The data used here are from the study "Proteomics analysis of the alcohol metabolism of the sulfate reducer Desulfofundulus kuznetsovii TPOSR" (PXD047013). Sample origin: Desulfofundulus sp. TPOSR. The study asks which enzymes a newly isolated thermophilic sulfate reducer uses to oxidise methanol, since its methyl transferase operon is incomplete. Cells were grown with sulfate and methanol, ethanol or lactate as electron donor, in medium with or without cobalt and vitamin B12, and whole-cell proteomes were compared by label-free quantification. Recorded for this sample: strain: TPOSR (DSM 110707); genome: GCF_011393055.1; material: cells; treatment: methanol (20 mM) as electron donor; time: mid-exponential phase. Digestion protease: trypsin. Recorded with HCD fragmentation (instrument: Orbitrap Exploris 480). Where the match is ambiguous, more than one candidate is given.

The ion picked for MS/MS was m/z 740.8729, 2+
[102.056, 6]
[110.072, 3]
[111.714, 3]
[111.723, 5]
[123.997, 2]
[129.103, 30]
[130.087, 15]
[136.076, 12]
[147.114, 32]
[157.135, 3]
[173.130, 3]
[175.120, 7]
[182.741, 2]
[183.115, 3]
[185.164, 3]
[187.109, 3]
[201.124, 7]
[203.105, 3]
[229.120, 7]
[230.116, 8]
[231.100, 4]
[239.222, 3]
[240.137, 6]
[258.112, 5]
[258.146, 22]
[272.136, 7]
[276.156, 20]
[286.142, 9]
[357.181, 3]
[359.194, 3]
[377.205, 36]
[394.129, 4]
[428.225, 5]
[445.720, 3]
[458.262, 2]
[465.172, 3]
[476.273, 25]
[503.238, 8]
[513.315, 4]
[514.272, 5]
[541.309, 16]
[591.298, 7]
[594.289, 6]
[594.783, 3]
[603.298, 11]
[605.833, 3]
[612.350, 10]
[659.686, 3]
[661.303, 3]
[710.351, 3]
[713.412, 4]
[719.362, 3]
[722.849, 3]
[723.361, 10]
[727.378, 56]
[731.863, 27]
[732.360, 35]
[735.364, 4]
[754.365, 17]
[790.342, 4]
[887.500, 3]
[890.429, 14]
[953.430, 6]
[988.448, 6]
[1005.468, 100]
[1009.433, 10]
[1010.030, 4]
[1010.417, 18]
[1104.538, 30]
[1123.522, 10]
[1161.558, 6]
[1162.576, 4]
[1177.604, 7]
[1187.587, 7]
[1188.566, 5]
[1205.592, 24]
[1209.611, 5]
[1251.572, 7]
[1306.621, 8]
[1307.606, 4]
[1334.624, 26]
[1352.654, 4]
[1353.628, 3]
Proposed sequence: RDGVIADYDVTEK [confident, 99%]
Modified residues: none
Chemical formula: C63H101N17O24
Precursor error: +7.2 ppm
Bond coverage: 10 of 12
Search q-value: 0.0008
Protein match: Cell shape-determining protein MreB (mreB, A0A1M6HPR8)
Position in protein: 68-80
Observed mass: 1479.731 Da
Termini: one end was not made by the enzyme
Peak labels: 102.056 is Imm-E | 129.103 is y1-H2O | 130.087 is y1-NH3 | 136.076 is Imm-Y | 147.114 is y1 | 173.130 is internal VT-CO | 183.115 is internal VT-H2O | 201.124 is internal VT | 203.105 is internal TE-CO | 231.100 is internal TE | 258.146 is y2-H2O | 272.136 is b2 | 276.156 is y2 | 359.194 is y3-H2O | 377.205 is y3 | 394.129 is internal DYD | 428.225 is b4 | 445.720 is b8^2 | 458.262 is y4-H2O | 476.273 is y4 | 503.238 is b9^2 | 513.315 is a5 | 541.309 is b5 | 591.298 is y5 | 594.289 is b11-H2O^2 | 594.783 is b11-NH3^2 | 603.298 is b11^2 | 612.350 is b6 | 710.351 is b7-NH3 | 727.378 is b7 | 731.863 is precursor-H2O^2 | 732.360 is precursor-NH3^2 | 754.365 is y6 | 890.429 is b8 | 988.448 is b9-NH3 | 1005.468 is b9 | 1104.538 is b10 | 1187.587 is b11-H2O | 1188.566 is b11-NH3 | 1205.592 is b11 | 1209.611 is y11 | 1306.621 is y12-H2O | 1307.606 is y12-NH3 | 1334.624 is b12